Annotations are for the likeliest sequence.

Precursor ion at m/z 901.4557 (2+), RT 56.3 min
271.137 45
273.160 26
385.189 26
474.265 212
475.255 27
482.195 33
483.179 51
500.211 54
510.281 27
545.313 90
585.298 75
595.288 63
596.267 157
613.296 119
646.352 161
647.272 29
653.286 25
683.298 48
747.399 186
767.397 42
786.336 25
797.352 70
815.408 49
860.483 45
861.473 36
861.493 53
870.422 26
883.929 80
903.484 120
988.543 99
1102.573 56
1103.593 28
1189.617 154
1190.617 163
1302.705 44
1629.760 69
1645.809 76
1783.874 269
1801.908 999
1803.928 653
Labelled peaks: 474.265 = y4; 545.313 = y5 +A; 646.352 = y6 +T; 747.399 = y7 +T; 860.483 = y8 +L; 988.543 = y9 +Q; 1102.573 = y10 +N; 1189.617 = y11 +S; 1302.705 = y12 +I; 1645.809 = y15 +NND; 271.137 = b3 +GVN; 385.189 = b4 +N; 500.211 = b5 +D; 613.296 = b6 +I; 482.195 = b5-18; 483.179 = b5-17; 595.288 = b6-18; 596.267 = b6-17; 683.298 = b7-17; 797.352 = b8-17; 585.298 = a6; 1801.908 = prec; 1190.617 = y11 isotope
Peptide call: GVNNDISNQLTTAGELR - 99%
Elemental formula: C73H124N24O29; Monoisotopic mass: 1800.8966 Da; Error: +0.1 ppm; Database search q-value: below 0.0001; From protein: Long-chain fatty acid transport protein (SAMN05444388_102519, A0A1M5JH20); Location: 396-412; Protein's organism: Flavobacterium johnsoniae; Precursor neutral mass: 1800.897 Da

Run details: The sample was sourced from Flavobacterium johnsoniae. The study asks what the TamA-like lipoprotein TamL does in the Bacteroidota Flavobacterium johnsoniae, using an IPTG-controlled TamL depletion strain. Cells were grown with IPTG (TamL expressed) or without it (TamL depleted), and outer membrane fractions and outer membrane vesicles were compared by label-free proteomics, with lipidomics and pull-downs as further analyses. The sample: medium: CYE medium. Proteins were cut into peptides with trypsin. Instrument | timsTOF Pro.